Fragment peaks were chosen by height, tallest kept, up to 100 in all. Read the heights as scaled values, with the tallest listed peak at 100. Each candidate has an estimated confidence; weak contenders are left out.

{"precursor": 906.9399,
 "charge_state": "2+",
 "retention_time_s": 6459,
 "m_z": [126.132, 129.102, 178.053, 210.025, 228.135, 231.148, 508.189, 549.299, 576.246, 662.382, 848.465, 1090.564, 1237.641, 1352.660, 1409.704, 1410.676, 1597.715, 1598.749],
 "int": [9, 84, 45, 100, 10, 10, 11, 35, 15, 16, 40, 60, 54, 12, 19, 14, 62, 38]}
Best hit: SKGMGDFGGQWLSSVTR
Reliability: 95%
PTMs: none; Calculated mass: 1811.8625 Da; Precursor neutral mass: 1811.865 Da
Ion assignments:
ion	m/z
y5	549.30
y6	662.38
y7	848.47
y10	1090.56
y11	1237.64
y12	1352.66
b6	576.25

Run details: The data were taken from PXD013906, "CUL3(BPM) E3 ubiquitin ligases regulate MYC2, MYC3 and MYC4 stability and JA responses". The biological material was derived from Arabidopsis thaliana. The study asks which proteins associate with the BPM substrate adaptors of CUL3-based E3 ubiquitin ligases that regulate the jasmonate transcription factors MYC2, MYC3 and MYC4. GFP-BPM6 complexes were immunoprecipitated from transgenic Arabidopsis seedlings with anti-GFP beads, with anti-HA beads as negative controls, in biological duplicates each split into three affinity purification replicates. Sample conditions: material: seedlings; genotype: 35S:GFP-BPM6 overexpression; extract: co-immunoprecipitation. For digestion, trypsin was used. These spectra were measured on Q Exactive.